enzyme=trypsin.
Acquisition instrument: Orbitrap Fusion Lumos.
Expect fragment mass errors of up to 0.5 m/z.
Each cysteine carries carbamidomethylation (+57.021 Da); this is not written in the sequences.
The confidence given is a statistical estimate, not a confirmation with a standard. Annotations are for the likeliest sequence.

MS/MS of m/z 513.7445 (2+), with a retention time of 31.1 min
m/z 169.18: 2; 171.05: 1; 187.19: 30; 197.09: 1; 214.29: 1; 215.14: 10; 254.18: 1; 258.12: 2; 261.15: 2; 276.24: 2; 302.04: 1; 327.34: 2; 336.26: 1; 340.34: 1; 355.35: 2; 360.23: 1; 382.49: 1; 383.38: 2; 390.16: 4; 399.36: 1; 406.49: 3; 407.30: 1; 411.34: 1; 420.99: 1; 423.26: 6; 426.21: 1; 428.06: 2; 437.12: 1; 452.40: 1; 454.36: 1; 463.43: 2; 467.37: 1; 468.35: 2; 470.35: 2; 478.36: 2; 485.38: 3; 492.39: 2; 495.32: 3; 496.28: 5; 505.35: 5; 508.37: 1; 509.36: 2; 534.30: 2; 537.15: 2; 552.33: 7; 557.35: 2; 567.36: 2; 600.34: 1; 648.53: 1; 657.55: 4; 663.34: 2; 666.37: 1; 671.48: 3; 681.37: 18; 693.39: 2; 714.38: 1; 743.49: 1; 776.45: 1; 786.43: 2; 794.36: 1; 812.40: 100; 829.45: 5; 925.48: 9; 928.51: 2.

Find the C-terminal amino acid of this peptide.
Lysine, K.

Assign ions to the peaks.
ion	m/z
y6	812.40
a2	187.19
y5	681.37
b2	215.14
y7	925.48
y4	552.33
y3	423.26
y7²⁺	463.43
y4-H2O	534.30

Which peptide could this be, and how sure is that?
TLMEEFEK
Estimated confidence: 0.99

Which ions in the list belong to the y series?
y3, y4, y5, y6 and y7.